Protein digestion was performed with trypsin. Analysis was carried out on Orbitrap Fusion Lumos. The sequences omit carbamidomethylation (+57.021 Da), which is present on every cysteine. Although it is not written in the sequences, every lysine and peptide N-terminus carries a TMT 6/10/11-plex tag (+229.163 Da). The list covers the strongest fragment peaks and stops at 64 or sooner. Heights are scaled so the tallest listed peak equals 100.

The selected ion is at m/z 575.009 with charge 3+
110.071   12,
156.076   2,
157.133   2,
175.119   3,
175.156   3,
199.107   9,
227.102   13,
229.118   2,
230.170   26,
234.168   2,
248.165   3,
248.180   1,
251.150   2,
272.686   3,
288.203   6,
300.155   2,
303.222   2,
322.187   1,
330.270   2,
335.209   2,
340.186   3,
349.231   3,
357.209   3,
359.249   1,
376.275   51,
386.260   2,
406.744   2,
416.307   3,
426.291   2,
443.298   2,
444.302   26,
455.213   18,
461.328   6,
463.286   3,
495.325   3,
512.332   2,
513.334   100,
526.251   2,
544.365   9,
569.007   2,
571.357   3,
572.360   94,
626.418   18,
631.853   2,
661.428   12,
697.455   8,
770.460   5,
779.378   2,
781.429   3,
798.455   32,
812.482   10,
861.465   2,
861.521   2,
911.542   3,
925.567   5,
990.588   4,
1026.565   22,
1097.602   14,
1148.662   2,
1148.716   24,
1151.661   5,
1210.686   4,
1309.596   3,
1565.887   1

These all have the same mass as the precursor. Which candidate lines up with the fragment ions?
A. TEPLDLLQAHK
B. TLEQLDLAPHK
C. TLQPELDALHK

Answer: C (TLQPELDALHK). How many b and y ions match? 3 for A, 4 for B and 17 for C.

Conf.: 99%
Annotation: 513.334 (y2+); 572.360 (b3+); 376.275 (y1+); 798.455 (b5+); 444.302 (b2+); 230.170 (tag ion); 1026.565 (b7+); 455.213 (int. PELD); 626.418 (y3+); 1097.602 (b8+); 227.102 (int. PE); 110.071 (immonium H); 812.482 (y5+); 544.365 (a3+); 199.107 (int. PE-CO); 697.455 (y4+); 925.567 (y6+); 770.460 (a5+); 1151.661 (y8+); 1210.686 (b9+); 340.186 (int. PEL); 349.231 (y4++); 416.307 (a2+); 463.286 (y6++); 911.542 (b6+); 781.429 (b5-NH3+); 495.325 (y2-H2O+); 229.118 (int. LD); 631.853 (y9-NH3++); 406.744 (y5++); 251.150 (int. LH); 526.251 (int. PELDA); 303.222 (a1+); 569.007 (precursor-H2O+++); 300.155 (int. LDA); 426.291 (b2-H2O+); 359.249 (y1-NH3+); 322.187 (int. ALH)